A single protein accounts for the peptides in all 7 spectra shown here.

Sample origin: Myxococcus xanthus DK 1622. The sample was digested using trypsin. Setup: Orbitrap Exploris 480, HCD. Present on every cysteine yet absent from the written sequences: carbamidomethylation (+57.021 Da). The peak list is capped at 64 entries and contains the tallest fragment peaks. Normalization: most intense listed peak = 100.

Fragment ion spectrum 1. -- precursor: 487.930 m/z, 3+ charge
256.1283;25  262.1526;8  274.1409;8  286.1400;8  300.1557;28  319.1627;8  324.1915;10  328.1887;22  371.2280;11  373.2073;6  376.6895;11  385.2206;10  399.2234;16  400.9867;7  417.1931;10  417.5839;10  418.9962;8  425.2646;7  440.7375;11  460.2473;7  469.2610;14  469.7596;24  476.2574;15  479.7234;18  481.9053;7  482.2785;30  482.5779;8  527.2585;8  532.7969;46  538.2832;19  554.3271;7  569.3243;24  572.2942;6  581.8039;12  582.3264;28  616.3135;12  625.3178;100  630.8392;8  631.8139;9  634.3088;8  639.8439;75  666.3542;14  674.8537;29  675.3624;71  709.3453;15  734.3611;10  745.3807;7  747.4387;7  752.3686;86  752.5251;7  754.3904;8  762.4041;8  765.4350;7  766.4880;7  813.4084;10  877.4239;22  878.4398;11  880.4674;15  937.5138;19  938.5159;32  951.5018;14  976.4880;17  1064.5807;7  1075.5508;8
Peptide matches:
1. LVSSVVDKETQEK - 0.99
Peak identities:
m/z 634.3088: y5
m/z 762.4041: y6
m/z 877.4239: y7
m/z 976.4880: y8
m/z 1075.5508: y9
m/z 538.2832: y9^2+
m/z 581.8039: y10^2+
m/z 625.3178: y11^2+
m/z 674.8537: y12^2+
m/z 745.3807: y6-NH3
m/z 616.3135: y11-H2O^2+
m/z 256.1283: VSS-H2O internal
m/z 274.1409: VSS internal
m/z 373.2073: VSSV internal

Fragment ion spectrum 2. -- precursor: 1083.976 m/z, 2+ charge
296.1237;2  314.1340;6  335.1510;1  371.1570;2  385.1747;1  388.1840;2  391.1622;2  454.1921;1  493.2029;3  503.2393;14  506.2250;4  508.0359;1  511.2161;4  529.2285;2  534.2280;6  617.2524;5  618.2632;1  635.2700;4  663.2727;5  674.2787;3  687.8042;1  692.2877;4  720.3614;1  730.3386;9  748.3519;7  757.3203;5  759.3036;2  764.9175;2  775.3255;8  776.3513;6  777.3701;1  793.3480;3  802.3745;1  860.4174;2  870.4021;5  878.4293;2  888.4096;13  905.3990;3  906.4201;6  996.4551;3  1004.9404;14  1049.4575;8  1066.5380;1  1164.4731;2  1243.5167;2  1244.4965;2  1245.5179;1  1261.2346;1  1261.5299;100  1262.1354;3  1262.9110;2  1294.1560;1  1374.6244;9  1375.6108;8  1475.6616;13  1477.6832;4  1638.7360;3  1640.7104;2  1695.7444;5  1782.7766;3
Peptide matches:
1. SAPESGYTIPDGSELCPACR - 0.99
Peak identities:
m/z 335.1510: y2
m/z 503.2393: y4
m/z 663.2727: y5
m/z 776.3513: y6
m/z 905.3990: y7
m/z 1049.4575: y9
m/z 1164.4731: y10
m/z 1261.5299: y11
m/z 1374.6244: y12
m/z 687.8042: y12^2+
m/z 1475.6616: y13
m/z 1638.7360: y14
m/z 1695.7444: y15
m/z 1782.7766: y16
m/z 1004.9404: y18^2+
m/z 385.1747: b4
m/z 529.2285: b6
m/z 692.2877: b7
m/z 793.3480: b8
m/z 906.4201: b9
m/z 1243.5167: y11-H2O
m/z 1244.4965: y11-NH3
m/z 454.1921: b5-H2O
m/z 511.2161: b6-H2O
m/z 674.2787: b7-H2O
m/z 775.3255: b8-H2O
m/z 888.4096: b9-H2O
m/z 878.4293: a9
m/z 296.1237: PES-H2O internal
m/z 314.1340: PES internal
m/z 371.1570: PESG internal
m/z 635.2700: PESGYT internal

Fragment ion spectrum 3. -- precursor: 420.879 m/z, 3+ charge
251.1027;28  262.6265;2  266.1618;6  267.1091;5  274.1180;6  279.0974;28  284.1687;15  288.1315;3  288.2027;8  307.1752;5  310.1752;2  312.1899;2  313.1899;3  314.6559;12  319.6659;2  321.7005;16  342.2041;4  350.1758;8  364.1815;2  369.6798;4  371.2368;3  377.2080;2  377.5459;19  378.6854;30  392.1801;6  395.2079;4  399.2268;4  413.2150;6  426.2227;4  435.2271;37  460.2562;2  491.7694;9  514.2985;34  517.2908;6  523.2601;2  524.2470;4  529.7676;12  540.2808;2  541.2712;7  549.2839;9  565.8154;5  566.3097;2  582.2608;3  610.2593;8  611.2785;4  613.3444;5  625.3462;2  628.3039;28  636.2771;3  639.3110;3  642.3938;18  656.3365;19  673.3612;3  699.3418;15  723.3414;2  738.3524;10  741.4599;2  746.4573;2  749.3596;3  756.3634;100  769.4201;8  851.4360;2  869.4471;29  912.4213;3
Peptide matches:
1. YDLLGASQEHK - 0.99
Peak identities:
m/z 284.1687: y2
m/z 413.2150: y3
m/z 541.2712: y4
m/z 628.3039: y5
m/z 314.6559: y5^2+
m/z 699.3418: y6
m/z 350.1758: y6^2+
m/z 756.3634: y7
m/z 378.6854: y7^2+
m/z 869.4471: y8
m/z 435.2271: y8^2+
m/z 491.7694: y9^2+
m/z 549.2839: y10^2+
m/z 279.0974: b2
m/z 392.1801: b3
m/z 266.1618: y2-H2O
m/z 395.2079: y3-H2O
m/z 523.2601: y4-H2O
m/z 524.2470: y4-NH3
m/z 262.6265: y4-NH3^2+
m/z 611.2785: y5-NH3
m/z 738.3524: y7-H2O
m/z 369.6798: y7-H2O^2+
m/z 851.4360: y8-H2O
m/z 426.2227: y8-H2O^2+
m/z 540.2808: y10-H2O^2+
m/z 251.1027: a2
m/z 267.1091: EH internal
m/z 342.2041: DLL internal
m/z 399.2268: DLLG internal

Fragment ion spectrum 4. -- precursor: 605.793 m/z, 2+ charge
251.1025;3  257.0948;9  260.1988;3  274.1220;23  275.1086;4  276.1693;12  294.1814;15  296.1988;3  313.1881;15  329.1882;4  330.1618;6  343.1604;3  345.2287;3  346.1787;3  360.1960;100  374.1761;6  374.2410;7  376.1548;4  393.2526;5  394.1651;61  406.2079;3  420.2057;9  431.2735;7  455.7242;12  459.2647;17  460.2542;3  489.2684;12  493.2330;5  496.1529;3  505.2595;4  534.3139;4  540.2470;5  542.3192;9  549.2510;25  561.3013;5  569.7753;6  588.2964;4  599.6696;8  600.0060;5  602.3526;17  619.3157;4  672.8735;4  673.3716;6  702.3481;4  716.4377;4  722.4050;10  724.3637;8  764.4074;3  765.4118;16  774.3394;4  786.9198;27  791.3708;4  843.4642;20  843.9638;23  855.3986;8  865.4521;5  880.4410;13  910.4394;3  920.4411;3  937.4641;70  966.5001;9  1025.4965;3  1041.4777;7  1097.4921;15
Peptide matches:
1. LCGN(+0.98)YIDNIK - 0.99
Peak identities:
m/z 260.1988: y2
m/z 374.2410: y3
m/z 489.2684: y4
m/z 602.3526: y5
m/z 765.4118: y6
m/z 880.4410: y7
m/z 937.4641: y8
m/z 1097.4921: y9
m/z 549.2510: y9^2+
m/z 274.1220: b2
m/z 920.4411: y8-NH3
m/z 540.2470: y9-H2O^2+
m/z 343.1604: IDN internal
m/z 496.1529: CGN(+0.98)Y internal

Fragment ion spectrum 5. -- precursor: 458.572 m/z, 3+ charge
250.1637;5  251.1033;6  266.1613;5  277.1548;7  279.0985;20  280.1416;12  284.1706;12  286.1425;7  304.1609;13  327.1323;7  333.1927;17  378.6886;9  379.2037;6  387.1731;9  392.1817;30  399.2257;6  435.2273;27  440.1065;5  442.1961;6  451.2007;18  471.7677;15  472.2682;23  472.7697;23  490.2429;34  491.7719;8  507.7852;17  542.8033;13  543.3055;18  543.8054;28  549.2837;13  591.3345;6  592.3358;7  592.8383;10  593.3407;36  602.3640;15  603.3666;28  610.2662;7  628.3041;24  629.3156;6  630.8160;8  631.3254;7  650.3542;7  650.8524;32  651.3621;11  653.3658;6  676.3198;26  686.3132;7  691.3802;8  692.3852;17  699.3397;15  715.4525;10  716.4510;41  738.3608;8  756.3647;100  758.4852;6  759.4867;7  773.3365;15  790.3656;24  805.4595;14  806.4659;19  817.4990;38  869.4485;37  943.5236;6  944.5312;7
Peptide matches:
1. LYDLLGASQEHK - 0.99
Peak identities:
m/z 284.1706: y2
m/z 628.3041: y5
m/z 699.3397: y6
m/z 756.3647: y7
m/z 378.6886: y7^2+
m/z 869.4485: y8
m/z 435.2273: y8^2+
m/z 491.7719: y9^2+
m/z 549.2837: y10^2+
m/z 630.8160: y11^2+
m/z 277.1548: b2
m/z 392.1817: b3
m/z 266.1613: y2-H2O
m/z 738.3608: y7-H2O
m/z 399.2257: DLLG internal

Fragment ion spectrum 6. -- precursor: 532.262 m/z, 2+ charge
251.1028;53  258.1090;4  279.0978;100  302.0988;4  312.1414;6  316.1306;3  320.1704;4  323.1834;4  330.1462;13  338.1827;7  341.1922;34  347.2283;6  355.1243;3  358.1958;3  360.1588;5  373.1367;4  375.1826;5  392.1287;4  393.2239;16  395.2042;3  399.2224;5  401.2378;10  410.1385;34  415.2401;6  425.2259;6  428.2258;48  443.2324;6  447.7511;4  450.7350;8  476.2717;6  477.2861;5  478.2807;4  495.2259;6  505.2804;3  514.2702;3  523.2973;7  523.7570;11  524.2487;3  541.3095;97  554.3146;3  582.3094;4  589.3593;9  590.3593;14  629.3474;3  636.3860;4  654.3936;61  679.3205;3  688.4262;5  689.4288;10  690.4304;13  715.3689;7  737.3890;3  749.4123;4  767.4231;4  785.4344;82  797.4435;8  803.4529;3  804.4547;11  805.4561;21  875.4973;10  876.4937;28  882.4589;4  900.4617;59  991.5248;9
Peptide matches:
1. YDMILSHGK - 0.90
Peak identities:
m/z 341.1922: y3
m/z 428.2258: y4
m/z 541.3095: y5
m/z 654.3936: y6
m/z 785.4344: y7
m/z 393.2239: y7^2+
m/z 900.4617: y8
m/z 450.7350: y8^2+
m/z 279.0978: b2
m/z 410.1385: b3
m/z 323.1834: y3-H2O
m/z 523.2973: y5-H2O
m/z 636.3860: y6-H2O
m/z 767.4231: y7-H2O
m/z 882.4589: y8-H2O
m/z 392.1287: b3-H2O
m/z 251.1028: a2
m/z 523.7570: precursor-NH3^2+
m/z 320.1704: LSH-H2O internal
m/z 338.1827: LSH internal
m/z 360.1588: DMI internal
m/z 395.2042: LSHG internal

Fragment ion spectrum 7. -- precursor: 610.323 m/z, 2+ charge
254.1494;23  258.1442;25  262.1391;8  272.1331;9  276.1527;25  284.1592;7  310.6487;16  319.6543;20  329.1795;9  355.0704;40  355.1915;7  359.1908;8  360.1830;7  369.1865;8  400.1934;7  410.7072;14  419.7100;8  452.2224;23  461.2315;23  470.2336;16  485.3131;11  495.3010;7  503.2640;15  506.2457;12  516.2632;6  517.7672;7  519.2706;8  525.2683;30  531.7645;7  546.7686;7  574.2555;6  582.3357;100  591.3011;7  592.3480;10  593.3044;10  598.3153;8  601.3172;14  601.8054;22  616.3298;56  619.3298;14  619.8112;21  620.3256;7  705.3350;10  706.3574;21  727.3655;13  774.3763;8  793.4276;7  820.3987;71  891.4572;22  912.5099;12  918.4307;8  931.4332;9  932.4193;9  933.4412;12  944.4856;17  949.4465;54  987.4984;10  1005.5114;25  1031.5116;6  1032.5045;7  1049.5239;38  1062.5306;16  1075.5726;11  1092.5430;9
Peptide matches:
1. GIGTFQPKDEK - 0.90
Peak identities:
m/z 276.1527: y2
m/z 519.2706: y4
m/z 616.3298: y5
m/z 891.4572: y7
m/z 1049.5239: y9
m/z 525.2683: y9^2+
m/z 329.1795: b4
m/z 944.4856: b9
m/z 258.1442: y2-H2O
m/z 598.3153: y5-H2O
m/z 727.3655: y6-NH3
m/z 1031.5116: y9-H2O
m/z 1032.5045: y9-NH3
m/z 516.2632: y9-H2O^2+
m/z 601.3172: precursor-H2O^2+
m/z 601.8054: precursor-NH3^2+

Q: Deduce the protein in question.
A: PrkA protein (prkA, Q1D060).

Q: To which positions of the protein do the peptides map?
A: YDMILSHGK (53-61), SAPESGYTIPDGSELCPACR (194-213), GIGTFQPKDEK (248-258), LYDLLGASQEHK (313-324), YDLLGASQEHK (314-324), LCGNYIDNIK (541-550), LVSSVVDKETQEK (638-650).

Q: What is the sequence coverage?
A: Together they cover 75 out of 687 residues (11%).